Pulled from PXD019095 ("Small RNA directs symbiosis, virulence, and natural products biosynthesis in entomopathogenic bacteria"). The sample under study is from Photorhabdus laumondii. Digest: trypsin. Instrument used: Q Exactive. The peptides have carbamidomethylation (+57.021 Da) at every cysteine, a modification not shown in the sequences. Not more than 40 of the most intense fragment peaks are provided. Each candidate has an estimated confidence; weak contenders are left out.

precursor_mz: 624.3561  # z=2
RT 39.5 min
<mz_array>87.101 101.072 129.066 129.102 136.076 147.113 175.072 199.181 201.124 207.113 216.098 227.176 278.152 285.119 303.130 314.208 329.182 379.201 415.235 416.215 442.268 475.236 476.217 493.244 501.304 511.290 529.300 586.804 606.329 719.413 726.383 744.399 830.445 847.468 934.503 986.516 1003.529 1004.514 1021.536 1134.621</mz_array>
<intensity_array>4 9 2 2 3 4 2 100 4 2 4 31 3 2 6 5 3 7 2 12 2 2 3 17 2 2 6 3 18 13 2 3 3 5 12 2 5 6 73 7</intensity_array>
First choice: IISSQIINTMK (0.99)
Formula: C54H98N14O17S
Theoretical neutral mass: 1246.6955 Da
Mass error: +1.7 ppm
Bond coverage: 10 of 10
From protein: Photorhabdus luminescens subsp. laumondii TTO1 complete genome segment 7/17 (plu2015, Q7N5D8)
Protein's organism: Photorhabdus laumondii
Order not fixed by the main ion series: none
Peak assignments: 101.072 -> immonium Q | 129.102 -> y1-H2O | 147.113 -> y1 | 175.072 -> internal SS | 199.181 -> a2 | 201.124 -> internal IS | 216.098 -> internal SQ | 227.176 -> b2 | 278.152 -> y2 | 285.119 -> internal SSQ-H2O | 303.130 -> internal SSQ | 314.208 -> b3 | 329.182 -> internal SQI | 379.201 -> y3 | 415.235 -> y7-H2O++ | 416.215 -> internal ISSQ | 442.268 -> internal SQII | 475.236 -> y4-H2O | 476.217 -> y4-NH3 | 493.244 -> y4 | 501.304 -> a5 | 529.300 -> b5 | 606.329 -> y5 | 719.413 -> y6 | 830.445 -> y7-NH3 | 847.468 -> y7 | 934.503 -> y8 | 1003.529 -> y9-H2O | 1004.514 -> y9-NH3 | 1021.536 -> y9 | 1134.621 -> y10